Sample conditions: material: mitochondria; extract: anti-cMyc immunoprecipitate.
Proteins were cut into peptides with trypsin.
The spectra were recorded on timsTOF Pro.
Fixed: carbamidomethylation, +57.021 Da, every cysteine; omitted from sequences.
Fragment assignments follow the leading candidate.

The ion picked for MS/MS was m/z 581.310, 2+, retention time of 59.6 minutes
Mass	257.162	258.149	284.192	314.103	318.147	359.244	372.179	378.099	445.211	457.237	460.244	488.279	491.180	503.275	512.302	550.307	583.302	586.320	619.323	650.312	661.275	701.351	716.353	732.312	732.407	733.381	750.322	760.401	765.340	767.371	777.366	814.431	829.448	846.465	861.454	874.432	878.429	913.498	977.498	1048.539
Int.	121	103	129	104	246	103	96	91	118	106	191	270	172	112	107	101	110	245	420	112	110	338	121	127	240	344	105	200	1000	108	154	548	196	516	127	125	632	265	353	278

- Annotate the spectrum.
  503.275 y4, 650.312 y5, 765.340 y6, 878.429 y7, 977.498 y8, 1048.539 y9, 284.192 b3, 512.302 b5, 258.149 y2-NH3, 913.498 y8-CH4SO, 491.180 internal LDM(ox)D

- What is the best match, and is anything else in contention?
  #1 IAVLDM(ox)DLQK - secure, 99%

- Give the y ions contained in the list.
  y4, y5, y6, y7, y8 and y9.

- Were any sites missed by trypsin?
  Missed cleavages: none.